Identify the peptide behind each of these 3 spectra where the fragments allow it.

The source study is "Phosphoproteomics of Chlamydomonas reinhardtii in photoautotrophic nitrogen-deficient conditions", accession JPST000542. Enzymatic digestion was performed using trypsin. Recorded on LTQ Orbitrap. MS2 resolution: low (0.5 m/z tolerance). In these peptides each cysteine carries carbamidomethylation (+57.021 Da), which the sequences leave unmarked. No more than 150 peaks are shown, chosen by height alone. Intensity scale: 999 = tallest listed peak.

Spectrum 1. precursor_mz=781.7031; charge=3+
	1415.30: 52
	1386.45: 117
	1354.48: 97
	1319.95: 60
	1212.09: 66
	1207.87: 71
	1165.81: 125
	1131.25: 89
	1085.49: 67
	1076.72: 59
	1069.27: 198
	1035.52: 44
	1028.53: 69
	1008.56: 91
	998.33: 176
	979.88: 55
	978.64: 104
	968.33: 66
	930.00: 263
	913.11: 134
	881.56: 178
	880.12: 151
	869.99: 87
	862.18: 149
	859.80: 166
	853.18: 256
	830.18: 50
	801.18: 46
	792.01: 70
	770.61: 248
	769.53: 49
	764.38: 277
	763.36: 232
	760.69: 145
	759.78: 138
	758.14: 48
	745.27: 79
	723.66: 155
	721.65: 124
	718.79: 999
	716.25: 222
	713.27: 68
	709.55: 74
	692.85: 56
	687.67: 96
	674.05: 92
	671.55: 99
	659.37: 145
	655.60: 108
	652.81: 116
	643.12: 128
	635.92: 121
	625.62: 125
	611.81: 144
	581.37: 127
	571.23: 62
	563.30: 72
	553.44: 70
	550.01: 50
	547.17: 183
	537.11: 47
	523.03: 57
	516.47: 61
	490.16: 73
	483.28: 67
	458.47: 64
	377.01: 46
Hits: no confident match

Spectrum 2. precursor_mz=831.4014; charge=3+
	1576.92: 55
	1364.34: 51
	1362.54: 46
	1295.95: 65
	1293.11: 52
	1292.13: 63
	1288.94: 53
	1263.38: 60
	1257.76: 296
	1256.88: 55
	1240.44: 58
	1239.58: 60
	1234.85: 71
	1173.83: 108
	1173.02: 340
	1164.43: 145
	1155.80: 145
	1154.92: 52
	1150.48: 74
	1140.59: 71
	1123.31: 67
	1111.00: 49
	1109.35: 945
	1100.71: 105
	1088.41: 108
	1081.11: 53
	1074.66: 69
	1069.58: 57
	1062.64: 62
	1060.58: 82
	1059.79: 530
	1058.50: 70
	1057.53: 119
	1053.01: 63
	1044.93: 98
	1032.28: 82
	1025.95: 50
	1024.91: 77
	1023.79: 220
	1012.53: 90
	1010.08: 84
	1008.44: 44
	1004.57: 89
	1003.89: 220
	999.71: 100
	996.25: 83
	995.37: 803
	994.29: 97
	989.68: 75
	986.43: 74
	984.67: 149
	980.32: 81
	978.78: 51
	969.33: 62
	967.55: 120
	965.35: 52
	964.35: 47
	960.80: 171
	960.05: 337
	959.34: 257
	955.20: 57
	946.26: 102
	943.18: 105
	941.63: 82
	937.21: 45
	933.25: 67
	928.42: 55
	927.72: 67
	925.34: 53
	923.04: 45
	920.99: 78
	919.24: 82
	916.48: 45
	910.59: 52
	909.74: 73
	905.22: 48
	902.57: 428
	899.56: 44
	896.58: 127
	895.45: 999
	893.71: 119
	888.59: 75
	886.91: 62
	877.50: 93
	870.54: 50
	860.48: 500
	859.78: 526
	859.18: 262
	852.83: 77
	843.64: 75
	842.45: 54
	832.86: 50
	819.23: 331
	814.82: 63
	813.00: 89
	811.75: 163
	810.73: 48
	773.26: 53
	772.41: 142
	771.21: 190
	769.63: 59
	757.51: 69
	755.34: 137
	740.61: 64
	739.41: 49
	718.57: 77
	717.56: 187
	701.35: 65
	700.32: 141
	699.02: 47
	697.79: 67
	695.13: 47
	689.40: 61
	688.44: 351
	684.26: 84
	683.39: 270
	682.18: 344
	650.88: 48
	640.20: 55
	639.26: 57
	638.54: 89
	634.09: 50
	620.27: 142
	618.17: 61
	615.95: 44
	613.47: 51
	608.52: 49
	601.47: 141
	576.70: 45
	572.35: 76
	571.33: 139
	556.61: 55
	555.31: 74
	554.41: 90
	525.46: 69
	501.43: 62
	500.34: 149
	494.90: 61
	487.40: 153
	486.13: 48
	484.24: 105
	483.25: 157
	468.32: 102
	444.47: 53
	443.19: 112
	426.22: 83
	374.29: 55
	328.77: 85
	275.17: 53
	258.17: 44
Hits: no peptide assigned

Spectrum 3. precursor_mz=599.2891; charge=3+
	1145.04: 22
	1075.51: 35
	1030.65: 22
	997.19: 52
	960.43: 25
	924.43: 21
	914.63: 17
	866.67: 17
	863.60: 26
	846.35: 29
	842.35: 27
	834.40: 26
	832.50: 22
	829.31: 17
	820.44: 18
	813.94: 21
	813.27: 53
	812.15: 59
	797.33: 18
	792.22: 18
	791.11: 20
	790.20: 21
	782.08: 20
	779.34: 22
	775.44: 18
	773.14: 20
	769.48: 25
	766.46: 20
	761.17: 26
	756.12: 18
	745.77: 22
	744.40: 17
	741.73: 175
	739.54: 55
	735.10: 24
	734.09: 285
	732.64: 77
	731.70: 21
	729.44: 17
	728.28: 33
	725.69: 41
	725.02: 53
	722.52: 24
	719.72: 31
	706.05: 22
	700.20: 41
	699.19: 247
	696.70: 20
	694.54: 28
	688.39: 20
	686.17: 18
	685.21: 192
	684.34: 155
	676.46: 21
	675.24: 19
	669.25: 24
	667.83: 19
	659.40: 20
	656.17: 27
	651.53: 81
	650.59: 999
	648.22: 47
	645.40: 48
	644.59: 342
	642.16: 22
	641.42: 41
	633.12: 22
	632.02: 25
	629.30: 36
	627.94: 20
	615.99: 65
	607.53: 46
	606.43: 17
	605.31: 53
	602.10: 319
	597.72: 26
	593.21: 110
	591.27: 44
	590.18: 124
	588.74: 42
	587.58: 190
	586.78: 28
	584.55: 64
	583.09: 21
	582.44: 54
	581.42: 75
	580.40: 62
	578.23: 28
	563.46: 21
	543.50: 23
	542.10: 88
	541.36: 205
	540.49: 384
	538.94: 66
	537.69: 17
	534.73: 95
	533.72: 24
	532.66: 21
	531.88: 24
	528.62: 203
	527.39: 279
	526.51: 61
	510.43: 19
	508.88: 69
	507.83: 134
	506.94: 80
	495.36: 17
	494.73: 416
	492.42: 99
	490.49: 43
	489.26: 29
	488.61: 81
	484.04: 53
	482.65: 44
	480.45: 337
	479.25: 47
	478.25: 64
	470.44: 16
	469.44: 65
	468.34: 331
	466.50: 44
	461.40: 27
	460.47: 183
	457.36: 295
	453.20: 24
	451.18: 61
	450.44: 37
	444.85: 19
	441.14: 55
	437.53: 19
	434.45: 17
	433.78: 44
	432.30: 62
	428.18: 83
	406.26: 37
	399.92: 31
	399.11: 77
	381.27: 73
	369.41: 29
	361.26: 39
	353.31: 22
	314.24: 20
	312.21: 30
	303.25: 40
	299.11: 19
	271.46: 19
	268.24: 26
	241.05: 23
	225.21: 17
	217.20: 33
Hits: no confident match